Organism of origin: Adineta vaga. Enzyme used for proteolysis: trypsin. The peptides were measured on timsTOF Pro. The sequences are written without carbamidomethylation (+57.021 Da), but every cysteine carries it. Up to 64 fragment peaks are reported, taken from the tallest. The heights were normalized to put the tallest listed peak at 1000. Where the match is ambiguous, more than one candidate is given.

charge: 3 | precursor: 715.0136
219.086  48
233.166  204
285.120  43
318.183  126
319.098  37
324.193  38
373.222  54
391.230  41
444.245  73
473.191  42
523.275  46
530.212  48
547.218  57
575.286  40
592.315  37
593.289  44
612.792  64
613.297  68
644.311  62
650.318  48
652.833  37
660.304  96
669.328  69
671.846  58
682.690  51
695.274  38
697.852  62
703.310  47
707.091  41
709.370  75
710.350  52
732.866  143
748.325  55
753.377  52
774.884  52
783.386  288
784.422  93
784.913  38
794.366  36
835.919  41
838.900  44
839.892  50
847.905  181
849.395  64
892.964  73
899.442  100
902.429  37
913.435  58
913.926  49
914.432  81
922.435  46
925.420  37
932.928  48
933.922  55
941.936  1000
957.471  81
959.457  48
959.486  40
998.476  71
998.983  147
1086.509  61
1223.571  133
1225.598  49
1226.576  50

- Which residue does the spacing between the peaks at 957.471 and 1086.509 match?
  For a gap of 129.038, the match is glutamate (E), with residue mass 129.043.

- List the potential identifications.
  FLGMETAGIHETTYNSIMK
Probability correct: 99%
Close rivals: none in contention

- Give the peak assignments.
  y_17++ (941.936) | y_14++ (783.386) | a_2 (233.166) | y_15++ (847.905) | y_18++ 13C (998.983) | y_13++ (732.866) | y_10 (1223.571) | b_3 (318.183) | y_8 (957.471) | y_18++ (998.476) | b_12++ (644.311) | y_9 (1086.509) | y_16++ (913.435) | y_14-NH3++ (774.884) | y_17-H2O++ (932.928) | y_15-H2O++ (838.900) | y_3 (391.230) | y_5-NH3 (575.286) | y_5 (592.315) | b_9-H2O (902.429)

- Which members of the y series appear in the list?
  y3, y5, y8, y9, y10, y13, y14, y15, y16, y17 and y18.